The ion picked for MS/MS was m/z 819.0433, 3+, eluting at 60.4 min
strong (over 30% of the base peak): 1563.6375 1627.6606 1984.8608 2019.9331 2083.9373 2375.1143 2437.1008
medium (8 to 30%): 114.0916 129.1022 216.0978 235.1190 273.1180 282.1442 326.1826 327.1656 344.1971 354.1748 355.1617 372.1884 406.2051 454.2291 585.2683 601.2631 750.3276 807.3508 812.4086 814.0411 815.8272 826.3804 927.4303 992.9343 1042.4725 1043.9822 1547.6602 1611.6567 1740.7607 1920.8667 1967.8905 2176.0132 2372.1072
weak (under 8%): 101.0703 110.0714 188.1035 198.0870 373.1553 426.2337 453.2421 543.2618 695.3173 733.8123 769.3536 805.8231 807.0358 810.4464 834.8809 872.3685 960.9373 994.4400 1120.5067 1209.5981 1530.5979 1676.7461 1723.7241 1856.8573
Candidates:
#1 QSGVVMLLPHSM[Oxidation]EGM[Oxidation]GPEHSSGR (high)
PTMs: oxidation on M12 and oxidation on M15
Share of listed intensity explained: 51%
Bonds covered: 12 of 22
Neutral mass: 2454.108 Da
Residues the ladder does not order: Q1-S2, H10-M15, P17-E18, S20-R23
Identified fragments: 1627.6606 = y15, 2019.9331 = y19-CH4SO, 1984.8608 = y18, 2083.9373 = y19, 1740.7607 = y16, 1920.8667 = y18-CH4SO, 454.2291 = b5-NH3, 355.1617 = b4-NH3, 1042.4725 = y19²⁺, 927.4303 = y17²⁺, 992.9343 = y18²⁺, 372.1884 = b4, 585.2683 = b6-NH3, 216.0978 = b2, 235.1190 = int. PH, 406.2051 = y4, 273.1180 = b3, 354.1748 = b4-H2O, 826.3804 = y8, 769.3536 = y7, 101.0703 = a1, 805.8231 = y15-NH3²⁺, 198.0870 = b2-H2O, 1120.5067 = y21²⁺, 1676.7461 = y16-CH4SO, 543.2618 = y5, 834.8809 = b16-H2O²⁺, 1530.5979 = y14, 1723.7241 = y16-NH3, 810.4464 = b8-H2O, 453.2421 = b5-H2O, 110.0714 = imm. H, 960.9373 = y18-CH4SO²⁺, 188.1035 = a2

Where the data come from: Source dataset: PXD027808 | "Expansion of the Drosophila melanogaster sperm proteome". Source species: Drosophila melanogaster. Recorded for this sample: strain: w1118; material: sperm from seminal vesicles; time: 7 days old; medium: cornmeal medium. The digest was prepared with trypsin. The data come from Q Exactive.